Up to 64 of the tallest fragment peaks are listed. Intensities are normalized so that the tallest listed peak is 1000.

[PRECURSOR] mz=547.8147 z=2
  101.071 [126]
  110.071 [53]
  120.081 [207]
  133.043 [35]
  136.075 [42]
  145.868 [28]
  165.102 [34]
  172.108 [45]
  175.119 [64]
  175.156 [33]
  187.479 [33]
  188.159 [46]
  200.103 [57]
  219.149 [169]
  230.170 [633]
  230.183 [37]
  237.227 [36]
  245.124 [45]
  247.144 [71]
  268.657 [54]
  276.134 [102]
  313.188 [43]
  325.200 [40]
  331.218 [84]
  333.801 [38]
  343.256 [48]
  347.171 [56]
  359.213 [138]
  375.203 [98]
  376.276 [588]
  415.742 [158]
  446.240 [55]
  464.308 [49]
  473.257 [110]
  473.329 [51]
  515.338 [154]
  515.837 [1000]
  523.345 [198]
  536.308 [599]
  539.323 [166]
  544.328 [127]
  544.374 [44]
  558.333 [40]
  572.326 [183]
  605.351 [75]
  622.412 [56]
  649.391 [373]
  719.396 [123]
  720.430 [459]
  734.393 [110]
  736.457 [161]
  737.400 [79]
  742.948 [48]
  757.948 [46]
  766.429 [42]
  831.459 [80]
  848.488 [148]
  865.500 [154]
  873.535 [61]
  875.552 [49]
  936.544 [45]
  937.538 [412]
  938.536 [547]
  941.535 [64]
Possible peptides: {"VFQALC(+57.02)K(+229.16)": 0.98}
PTMs: carbamidomethylation on C6 and a TMT 6/10/11-plex tag on K7; Elemental formula: C47[13C]4H84N11[15N]O12S; Error: -0.8 ppm; Intensity explained: 41%; Cleavages seen: 5 of 6; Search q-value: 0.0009; Source protein: Solute carrier family 12 member 1 (SLC12A1, A0ABI7XXG8); Order not shown by the fragments: V1-F2
Assigned peaks: 230.170 = intact tag, 536.308 = y2, 376.276 = y1, 720.430 = y4, 649.391 = y3, 120.081 = immonium F, 219.149 = a2, 848.488 = y5, 101.071 = immonium Q, 375.203 = b3, 831.459 = y5-17, 247.144 = b2, 347.171 = int(FQA), 446.240 = b4, 313.188 = int(QAL), 133.043 = immonium C(cam)

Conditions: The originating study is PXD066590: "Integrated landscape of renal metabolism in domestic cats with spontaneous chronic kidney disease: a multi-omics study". The sample originates from Felis catus. Sample details: material: kidney medulla. Digest: trypsin. MS/MS acquired on Orbitrap Fusion Lumos.